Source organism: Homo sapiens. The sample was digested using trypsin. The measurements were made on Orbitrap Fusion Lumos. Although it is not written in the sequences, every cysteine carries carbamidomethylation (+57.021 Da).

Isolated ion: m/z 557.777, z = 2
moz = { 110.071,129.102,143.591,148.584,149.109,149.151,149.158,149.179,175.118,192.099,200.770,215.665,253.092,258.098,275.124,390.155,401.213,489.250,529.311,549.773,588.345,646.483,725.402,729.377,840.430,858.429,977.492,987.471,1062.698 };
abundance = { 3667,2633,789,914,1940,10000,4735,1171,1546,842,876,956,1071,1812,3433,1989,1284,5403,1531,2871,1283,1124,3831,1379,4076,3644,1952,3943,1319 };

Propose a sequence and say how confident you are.
HHDHAVVSGR
Reliability: very strong, 99%
Other contenders: none close

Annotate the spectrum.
{"Imm-H": 110.071, "y1+": 175.118, "b2+": 275.124, "b3+": 390.155, "y4-NH3+": 401.213, "y9++": 489.250, "y6+": 588.345, "y7+": 725.402, "y8+": 840.430, "y9+": 977.492}

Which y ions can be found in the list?
y1, y6, y7, y8 and y9.

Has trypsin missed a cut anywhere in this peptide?
No missed cleavages.